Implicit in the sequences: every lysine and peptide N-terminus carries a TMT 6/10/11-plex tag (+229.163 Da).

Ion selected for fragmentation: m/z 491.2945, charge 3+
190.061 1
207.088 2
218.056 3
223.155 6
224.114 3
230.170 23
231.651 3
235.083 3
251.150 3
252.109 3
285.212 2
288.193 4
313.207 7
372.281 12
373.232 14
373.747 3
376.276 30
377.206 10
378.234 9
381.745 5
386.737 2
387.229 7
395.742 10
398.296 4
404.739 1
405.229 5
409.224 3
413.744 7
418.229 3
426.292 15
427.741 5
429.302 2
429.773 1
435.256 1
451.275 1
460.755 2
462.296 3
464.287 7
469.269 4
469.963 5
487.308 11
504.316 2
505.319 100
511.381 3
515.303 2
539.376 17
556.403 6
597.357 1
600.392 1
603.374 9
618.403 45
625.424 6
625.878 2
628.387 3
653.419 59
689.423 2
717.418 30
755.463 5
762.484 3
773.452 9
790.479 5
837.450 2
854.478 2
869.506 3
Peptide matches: {"M[Oxidation]IINHIEK": "almost certain"}
Matched intensity: 72% | Backbone bonds with an ion: 6 of 7 | Taxon: Drosophila melanogaster | Measured neutral mass: 1470.862 Da
Fragment assignments: 505.319 y2; 653.419 b4-CH4SO; 618.403 y3; 717.418 b4; 376.276 y1; 230.170 cleaved tag; 539.376 b3-CH4SO; 426.292 b2-CH4SO; 487.308 y2-H2O; 377.206 b1; 603.374 b3; 378.234 y4(2+); 223.155 HI-CO internal; 790.479 b5-CH4SO; 427.741 b5(2+); 469.963 p-CH4SO(3+); 755.463 y4; 224.114 NH-CO internal; 462.296 a2; 251.150 HI internal; 252.109 NH internal; 869.506 y5; 854.478 b5; 689.423 a4; 837.450 b5-NH3; 435.256 y5(2+); 600.392 y3-H2O

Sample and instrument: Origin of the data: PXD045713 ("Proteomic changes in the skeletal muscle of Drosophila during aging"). Material from Drosophila melanogaster was analysed. Sample conditions: run type: fraction series; strain: w1118; material: thorax (skeletal muscle), male; mixed conditions: age 1 week and 8 weeks; fraction: 6. Digestion: trypsin. Mass spectrometer: Orbitrap Fusion. Fragmentation method: HCD.